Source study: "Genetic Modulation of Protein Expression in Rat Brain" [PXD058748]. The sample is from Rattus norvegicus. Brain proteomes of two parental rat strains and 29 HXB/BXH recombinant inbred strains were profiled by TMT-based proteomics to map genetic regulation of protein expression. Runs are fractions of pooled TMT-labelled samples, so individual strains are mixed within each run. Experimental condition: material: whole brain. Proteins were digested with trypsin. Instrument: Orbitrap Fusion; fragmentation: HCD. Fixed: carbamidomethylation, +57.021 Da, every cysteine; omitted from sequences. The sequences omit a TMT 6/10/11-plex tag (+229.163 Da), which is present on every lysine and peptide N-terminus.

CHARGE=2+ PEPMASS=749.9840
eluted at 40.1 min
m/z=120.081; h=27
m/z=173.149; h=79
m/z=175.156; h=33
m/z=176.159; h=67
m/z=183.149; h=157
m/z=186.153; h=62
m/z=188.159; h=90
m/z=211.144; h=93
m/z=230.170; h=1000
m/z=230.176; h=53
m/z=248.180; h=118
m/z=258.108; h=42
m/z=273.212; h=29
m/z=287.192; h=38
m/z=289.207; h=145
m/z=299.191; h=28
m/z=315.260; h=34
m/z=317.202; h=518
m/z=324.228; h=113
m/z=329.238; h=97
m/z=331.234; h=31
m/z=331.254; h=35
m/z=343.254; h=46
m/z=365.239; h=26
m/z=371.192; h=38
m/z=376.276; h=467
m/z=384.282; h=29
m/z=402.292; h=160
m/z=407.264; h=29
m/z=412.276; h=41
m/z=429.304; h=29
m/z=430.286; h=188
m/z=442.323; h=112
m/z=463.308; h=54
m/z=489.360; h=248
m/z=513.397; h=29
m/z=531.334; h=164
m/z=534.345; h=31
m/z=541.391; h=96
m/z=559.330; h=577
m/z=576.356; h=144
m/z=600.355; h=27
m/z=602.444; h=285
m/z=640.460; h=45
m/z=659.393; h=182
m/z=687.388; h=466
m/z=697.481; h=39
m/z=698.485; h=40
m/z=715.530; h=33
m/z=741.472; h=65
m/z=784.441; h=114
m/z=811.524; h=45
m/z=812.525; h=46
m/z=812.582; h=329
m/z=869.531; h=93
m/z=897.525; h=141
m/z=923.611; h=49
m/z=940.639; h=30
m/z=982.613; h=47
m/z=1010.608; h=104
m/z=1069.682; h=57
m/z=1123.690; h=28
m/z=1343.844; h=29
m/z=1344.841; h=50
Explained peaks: internal-PI-CO = 183.149, internal-PI = 211.144, whole tag = 230.170, internal-EQ = 258.108, a1 = 289.207, b1 = 317.202, internal-PIL = 324.228, internal-IEQ = 371.192, y1 = 376.276, a2 = 402.292, b2-H2O = 412.276, b2 = 430.286, y2 = 489.360, a3 = 531.334, b3 = 559.330, y3 = 602.444, a4 = 659.393, b4 = 687.388, y4 = 715.530, prec-NH3²⁺ = 741.472, b5 = 784.441, y5 = 812.582, a6 = 869.531, b6 = 897.525, y6-NH3 = 923.611, y6 = 940.639, a7 = 982.613, b7 = 1010.608, y7 = 1069.682, b8 = 1123.690
Call: SIEQPILLK, 99%
Mods: only the fixed ones | Monoisotopic mass: 1497.9536 Da | Mass error: -0.1 ppm | Matched intensity: 77% | Bond coverage: 8 of 8 | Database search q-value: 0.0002 | Species: Rattus norvegicus | Order not fixed by the main ion series: none